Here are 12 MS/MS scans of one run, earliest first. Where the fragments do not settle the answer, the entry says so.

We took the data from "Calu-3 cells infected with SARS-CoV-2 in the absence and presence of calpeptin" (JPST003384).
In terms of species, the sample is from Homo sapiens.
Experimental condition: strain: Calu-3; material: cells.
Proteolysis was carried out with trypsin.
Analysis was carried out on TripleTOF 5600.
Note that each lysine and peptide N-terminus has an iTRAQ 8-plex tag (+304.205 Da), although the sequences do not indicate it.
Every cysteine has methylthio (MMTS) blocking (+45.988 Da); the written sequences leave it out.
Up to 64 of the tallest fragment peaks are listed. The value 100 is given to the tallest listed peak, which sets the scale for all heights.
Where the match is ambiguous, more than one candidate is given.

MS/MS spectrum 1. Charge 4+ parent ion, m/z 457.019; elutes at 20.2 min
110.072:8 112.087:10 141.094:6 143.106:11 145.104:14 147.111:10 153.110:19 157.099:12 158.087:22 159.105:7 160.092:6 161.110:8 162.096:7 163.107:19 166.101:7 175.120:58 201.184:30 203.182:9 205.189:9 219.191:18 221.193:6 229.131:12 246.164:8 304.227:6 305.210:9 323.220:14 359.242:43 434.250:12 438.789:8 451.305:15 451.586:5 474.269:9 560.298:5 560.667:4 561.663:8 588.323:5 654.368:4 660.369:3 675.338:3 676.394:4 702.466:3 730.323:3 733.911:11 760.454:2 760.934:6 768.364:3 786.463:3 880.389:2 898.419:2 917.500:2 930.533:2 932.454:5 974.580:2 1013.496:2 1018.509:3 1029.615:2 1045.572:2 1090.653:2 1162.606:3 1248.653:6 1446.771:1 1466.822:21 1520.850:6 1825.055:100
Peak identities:
175.120 y1+ +R
359.242 y3+ +IA
474.269 y4+ +D
675.338 y6+ +SN
932.454 y8+ +EQ
676.394 b6++
1466.822 b7+ +D
733.911 b7++
229.131 y2-NH3+
438.789 b2-NH3++
1825.055 p+
112.087 imm. R-NH3
Best candidate: KREQSNDIAR
Match confidence: almost certain, 98%

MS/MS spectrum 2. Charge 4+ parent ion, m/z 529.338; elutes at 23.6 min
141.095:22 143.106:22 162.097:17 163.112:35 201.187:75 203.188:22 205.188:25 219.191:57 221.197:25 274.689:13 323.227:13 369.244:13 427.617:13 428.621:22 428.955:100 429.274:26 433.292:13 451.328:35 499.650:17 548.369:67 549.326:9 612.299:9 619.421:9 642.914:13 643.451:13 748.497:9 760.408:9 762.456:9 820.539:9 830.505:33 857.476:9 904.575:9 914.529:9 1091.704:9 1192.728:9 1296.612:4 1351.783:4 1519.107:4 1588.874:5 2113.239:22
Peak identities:
548.369 y2+ +PK
274.689 y2++
830.505 y5+ +PNA
642.914 b3++ +KKD
428.955 b3+++
Best candidate: KKDPNAPK
Match confidence: more likely than not, 75%

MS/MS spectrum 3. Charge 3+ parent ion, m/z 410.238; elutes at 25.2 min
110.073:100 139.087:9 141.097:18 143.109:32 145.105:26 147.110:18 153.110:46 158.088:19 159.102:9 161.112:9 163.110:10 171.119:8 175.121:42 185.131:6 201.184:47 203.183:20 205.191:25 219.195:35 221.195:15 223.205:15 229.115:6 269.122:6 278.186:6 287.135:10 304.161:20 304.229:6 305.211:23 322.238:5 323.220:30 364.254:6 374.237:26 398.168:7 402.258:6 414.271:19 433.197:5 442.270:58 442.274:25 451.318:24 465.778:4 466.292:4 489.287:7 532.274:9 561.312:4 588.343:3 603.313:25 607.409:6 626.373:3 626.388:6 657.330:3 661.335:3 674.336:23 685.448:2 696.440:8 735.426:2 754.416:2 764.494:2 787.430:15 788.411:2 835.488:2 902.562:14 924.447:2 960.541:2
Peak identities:
175.121 y1+ +R
304.161 y2+ +E
433.197 y3+ +E
532.274 y4+ +V
603.313 y5+ +A
674.336 y6+ +A
787.430 y7+ +L
442.270 b1+ +H
278.186 b2++ +L
626.388 b3+ +A
287.135 y2-NH3+
657.330 y6-NH3+
414.271 a1+
110.073 imm. H
305.211 cleaved tag
Best candidate: HLAAVEER
Match confidence: almost certain, 99%

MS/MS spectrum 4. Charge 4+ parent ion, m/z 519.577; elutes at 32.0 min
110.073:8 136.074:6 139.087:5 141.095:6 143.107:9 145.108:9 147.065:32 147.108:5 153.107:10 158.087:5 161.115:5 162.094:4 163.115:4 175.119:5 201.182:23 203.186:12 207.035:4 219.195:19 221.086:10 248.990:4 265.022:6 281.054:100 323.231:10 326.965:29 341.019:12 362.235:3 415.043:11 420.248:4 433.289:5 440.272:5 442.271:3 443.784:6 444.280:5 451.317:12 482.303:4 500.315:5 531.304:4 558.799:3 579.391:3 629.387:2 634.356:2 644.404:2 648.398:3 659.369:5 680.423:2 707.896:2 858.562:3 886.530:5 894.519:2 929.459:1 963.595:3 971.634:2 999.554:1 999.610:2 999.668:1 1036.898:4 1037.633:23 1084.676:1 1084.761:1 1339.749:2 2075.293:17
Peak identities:
451.317 y1+ +K
963.595 y6+
482.303 y6++
886.530 b5+
999.610 b6+ +L
500.315 b6++
659.369 b3-NH3+
648.398 a3+
971.634 a6+
2075.293 p+
Best candidate: RSQPLLIPTTGRK
Match confidence: highly likely, 90%

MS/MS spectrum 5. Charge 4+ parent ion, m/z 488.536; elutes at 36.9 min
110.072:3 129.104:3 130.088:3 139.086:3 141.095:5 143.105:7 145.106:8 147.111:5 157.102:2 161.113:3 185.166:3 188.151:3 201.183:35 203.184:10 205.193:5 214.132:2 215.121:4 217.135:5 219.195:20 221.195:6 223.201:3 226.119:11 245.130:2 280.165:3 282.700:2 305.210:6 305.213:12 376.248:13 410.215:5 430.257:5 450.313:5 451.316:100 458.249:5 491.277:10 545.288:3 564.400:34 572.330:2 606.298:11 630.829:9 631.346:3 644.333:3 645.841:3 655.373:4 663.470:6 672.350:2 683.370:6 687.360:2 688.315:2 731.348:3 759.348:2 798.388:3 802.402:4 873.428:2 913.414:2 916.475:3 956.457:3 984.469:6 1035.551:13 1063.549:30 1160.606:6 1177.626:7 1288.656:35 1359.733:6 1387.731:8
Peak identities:
451.316 y1+ +K
564.400 y2+ +I
282.700 y2++
663.470 y3+ +V
376.248 b1+ +A
491.277 b2+ +D
606.298 b3+ +D
410.215 b5++ +GR
916.475 b6+ +P
1063.549 b7+ +F
1160.606 b8+ +P
1288.656 b9+ +Q
1387.731 b10+ +V
802.402 b5-NH3+
1035.551 a7+
1359.733 a10+
226.119 PQ internal
458.249 GRPF internal
305.210 cleaved tag
Best candidate: ADDGRPFPQVIK
Match confidence: almost certain, 99%

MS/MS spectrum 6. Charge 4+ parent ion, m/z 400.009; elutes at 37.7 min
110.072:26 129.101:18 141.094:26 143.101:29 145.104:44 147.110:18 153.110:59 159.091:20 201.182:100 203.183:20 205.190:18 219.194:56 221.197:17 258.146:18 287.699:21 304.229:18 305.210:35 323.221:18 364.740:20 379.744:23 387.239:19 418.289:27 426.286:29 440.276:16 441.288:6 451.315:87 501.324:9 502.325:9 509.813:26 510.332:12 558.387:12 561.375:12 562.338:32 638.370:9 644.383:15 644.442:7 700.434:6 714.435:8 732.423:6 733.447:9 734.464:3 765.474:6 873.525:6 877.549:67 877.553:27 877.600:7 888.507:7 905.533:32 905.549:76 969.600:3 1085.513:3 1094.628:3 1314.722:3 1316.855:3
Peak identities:
451.315 y1+ +K
418.289 b1+ +L
287.699 b2++ +R
379.744 b4++ +SP
905.549 b5+ +F
509.813 b6++ +L
562.338 y2-NH3+
888.507 b5-NH3+
877.549 a5+
305.210 cleaved tag
Best candidate: LRSPFLQK
Match confidence: almost certain, 99%

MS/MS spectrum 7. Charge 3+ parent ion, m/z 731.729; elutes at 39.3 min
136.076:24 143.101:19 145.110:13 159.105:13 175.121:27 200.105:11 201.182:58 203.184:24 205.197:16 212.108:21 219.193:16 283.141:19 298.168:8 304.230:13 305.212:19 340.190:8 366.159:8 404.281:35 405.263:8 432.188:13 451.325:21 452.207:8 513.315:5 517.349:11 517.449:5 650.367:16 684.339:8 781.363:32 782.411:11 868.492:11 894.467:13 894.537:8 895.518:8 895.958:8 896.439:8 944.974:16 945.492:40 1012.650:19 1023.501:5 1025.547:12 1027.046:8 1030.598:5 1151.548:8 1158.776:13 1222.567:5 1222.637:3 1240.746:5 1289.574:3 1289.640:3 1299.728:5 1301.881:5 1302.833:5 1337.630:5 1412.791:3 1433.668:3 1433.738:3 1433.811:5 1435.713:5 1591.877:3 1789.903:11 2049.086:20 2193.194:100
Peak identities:
175.121 y1+ +R
781.363 y6+
894.467 y7+ +L
1023.501 y8+ +E
1151.548 y9+ +Q
1222.567 y10+ +A
1433.668 y12+ +PN
1789.903 y15+ +LSR
404.281 b1+ +V
1299.728 b9+
650.367 b9++
1412.791 b10+ +L
513.315 b7-NH3++
283.141 PNA internal
136.076 imm. Y
305.212 cleaved tag
Best candidate: VLSRPNAQELPSMYQR
Match confidence: almost certain, 99%

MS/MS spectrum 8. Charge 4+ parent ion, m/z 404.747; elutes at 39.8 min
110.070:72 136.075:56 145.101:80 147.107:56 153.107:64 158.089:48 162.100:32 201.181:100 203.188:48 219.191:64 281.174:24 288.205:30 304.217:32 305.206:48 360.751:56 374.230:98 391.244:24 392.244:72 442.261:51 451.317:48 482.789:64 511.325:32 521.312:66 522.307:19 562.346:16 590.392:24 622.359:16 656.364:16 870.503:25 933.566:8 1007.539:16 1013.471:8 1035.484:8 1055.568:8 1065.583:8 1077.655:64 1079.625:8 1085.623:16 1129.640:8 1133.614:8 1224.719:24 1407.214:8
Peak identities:
451.317 y1+ +K
304.217 y2++ +R
360.751 y3++ +I
482.789 y5++ +ED
1077.655 y6+ +L
1224.719 y7+ +F
392.244 b1+ +S
590.392 y2-NH3+
Best candidate: SFLEDIRK
Match confidence: almost certain, 99%

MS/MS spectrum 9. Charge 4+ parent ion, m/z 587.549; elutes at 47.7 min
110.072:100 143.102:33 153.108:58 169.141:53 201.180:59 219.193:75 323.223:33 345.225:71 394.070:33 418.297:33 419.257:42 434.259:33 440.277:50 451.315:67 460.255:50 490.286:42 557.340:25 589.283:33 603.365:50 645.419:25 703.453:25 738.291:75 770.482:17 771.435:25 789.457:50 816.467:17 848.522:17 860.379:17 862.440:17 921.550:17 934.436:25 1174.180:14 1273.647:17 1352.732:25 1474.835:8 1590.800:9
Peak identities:
345.225 y3+ +IGR
460.255 y4+ +D
589.283 y5+ +E
738.291 y6+ +C
419.257 b1+ +N
490.286 b2+ +A
603.365 b3+ +L
110.072 imm. H
Best candidate: NALVSHLDGTTPVCEDIGR
Match confidence: highly likely, 90%

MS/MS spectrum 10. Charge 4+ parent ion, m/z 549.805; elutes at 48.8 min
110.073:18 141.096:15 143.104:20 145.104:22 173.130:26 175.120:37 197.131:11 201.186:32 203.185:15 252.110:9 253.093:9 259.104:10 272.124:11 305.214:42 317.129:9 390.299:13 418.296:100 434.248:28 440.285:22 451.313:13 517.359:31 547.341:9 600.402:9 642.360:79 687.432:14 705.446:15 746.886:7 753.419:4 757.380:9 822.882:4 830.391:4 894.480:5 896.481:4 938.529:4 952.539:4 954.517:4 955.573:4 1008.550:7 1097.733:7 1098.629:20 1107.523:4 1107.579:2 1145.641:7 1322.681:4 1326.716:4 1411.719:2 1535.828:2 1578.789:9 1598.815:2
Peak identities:
175.120 y1+ +R
642.360 y6+
757.380 y7+ +D
1578.789 y15+
418.296 b1+ +L
517.359 b2+ +V
705.446 b4+ +TS
600.402 b3-H2O+
687.432 b4-H2O+
390.299 a1+
252.110 NH internal
253.093 HD internal
272.124 GDV internal
110.073 imm. H
305.214 cleaved tag
Best candidate: LVTSIGDVVNHDPVVGDR
Match confidence: highly likely, 90%

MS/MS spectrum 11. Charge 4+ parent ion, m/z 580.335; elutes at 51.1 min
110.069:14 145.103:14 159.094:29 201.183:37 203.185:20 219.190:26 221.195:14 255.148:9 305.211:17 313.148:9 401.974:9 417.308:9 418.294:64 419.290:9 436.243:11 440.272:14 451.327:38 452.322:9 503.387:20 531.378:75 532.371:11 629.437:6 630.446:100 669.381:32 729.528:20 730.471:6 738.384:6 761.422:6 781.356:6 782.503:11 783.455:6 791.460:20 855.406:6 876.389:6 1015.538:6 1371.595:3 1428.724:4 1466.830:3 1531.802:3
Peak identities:
451.327 y1+ +K
669.381 y3+ +SM
418.294 b1+ +L
531.378 b2+ +L
630.446 b3+ +V
729.528 b4+ +V
503.387 a2+
110.069 imm. H
159.094 imm. W
305.211 cleaved tag
Best candidate: LLVVPQDGSHWLSMK
Match confidence: highly likely, 90%

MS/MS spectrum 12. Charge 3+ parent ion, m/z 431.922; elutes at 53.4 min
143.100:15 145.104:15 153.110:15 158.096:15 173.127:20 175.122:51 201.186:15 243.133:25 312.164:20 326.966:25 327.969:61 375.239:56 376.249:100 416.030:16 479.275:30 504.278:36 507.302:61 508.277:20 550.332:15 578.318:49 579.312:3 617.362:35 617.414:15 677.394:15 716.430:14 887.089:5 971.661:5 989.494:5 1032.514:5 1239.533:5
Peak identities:
175.122 y1+ +R
375.239 y3+ +SL
504.278 y4+ +E
617.362 y5+ +L
716.430 y6+ +V
376.249 b1+ +A
578.318 b3+ +MA
677.394 b4+ +V
550.332 a3+
243.133 LE internal
Best candidate: AMAVLESLR
Match confidence: almost certain, 99%